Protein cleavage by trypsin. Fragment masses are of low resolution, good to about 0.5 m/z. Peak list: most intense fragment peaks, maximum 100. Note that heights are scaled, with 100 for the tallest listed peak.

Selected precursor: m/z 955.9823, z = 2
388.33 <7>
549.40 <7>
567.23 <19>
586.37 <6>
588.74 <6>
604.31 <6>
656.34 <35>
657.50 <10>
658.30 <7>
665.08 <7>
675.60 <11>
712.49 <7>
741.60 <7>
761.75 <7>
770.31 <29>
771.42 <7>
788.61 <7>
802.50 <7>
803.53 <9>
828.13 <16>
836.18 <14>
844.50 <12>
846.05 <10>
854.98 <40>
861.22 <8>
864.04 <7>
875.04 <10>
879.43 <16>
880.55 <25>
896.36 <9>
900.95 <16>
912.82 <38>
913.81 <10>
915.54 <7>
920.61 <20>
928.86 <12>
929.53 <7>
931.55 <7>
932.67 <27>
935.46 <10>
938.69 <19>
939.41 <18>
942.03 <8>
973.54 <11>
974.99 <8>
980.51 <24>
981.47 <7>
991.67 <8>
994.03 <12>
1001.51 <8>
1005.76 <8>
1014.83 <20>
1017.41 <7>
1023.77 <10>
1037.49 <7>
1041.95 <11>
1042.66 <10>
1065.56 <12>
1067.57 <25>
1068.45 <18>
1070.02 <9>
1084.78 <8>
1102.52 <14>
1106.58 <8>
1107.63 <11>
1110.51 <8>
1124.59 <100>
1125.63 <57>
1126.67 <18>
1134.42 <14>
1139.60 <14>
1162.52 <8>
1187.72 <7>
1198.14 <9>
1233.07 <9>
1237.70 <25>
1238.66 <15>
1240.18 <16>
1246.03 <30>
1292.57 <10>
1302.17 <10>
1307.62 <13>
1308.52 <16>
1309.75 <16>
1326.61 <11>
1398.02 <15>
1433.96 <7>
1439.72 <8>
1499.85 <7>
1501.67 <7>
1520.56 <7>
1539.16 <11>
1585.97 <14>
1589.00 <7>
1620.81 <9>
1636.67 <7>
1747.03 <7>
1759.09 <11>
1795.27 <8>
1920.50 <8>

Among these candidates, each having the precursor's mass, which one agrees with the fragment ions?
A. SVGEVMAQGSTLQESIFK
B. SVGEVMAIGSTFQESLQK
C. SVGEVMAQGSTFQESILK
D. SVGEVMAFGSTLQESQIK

Choice B (SVGEVMAIGSTFQESLQK).

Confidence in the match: confident
Explained peaks: 388.33 -> y3, 586.37 -> y5-H2O, 604.31 -> y5, 656.34 -> b7-H2O, 657.50 -> b7-H2O iso1, 844.50 -> b9, 879.43 -> y7, 912.82 -> y17^2, 931.55 -> b10, 980.51 -> y8, 981.47 -> y8 iso1, 1067.57 -> y9, 1068.45 -> y9 iso1, 1106.58 -> y10-H2O, 1124.59 -> y10, 1125.63 -> y10 iso1, 1237.70 -> y11, 1238.66 -> y11 iso1, 1307.62 -> b13, 1439.72 -> y13, 1636.67 -> b16